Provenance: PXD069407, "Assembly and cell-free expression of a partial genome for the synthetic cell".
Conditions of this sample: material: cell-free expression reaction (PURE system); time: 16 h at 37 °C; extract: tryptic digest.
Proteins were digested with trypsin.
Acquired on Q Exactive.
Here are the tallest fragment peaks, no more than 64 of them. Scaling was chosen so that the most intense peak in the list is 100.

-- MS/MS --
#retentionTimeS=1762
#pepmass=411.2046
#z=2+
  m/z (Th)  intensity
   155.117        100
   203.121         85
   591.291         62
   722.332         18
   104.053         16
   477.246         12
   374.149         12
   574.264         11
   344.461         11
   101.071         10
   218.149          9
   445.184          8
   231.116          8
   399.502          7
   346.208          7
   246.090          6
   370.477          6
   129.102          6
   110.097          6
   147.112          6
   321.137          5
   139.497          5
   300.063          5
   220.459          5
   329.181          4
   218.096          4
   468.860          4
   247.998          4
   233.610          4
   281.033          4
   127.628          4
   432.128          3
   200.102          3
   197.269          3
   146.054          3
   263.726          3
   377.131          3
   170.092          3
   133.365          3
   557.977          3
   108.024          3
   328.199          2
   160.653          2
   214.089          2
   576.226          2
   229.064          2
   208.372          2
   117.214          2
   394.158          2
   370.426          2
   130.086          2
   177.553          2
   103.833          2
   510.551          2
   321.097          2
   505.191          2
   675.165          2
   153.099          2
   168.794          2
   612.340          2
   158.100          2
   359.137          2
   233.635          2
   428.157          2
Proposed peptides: {"VMNMQAK": "99%"}
Modified residues: none
Mass error: +1.4 ppm
Intensity explained: 56%
Cleavages seen: 6 of 6
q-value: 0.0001
Source protein: Large ribosomal subunit protein bL25 (rplY, P68919)
Peak labels:
- 147.112: y1
- 218.149: y2
- 346.208: y3
- 477.246: y4
- 591.291: y5
- 722.332: y6
- 231.116: b2
- 129.102: y1-H2O
- 130.086: y1-NH3
- 328.199: y3-H2O
- 329.181: y3-NH3
- 574.264: y5-NH3
- 203.121: a2
- 200.102: QA internal
- 218.096: MN-CO internal
- 246.090: MN internal
- 374.149: NMQ internal
- 377.131: MNM internal
- 445.184: NMQA internal
- 505.191: MNMQ internal
- 101.071: immonium Q
- 104.053: immonium M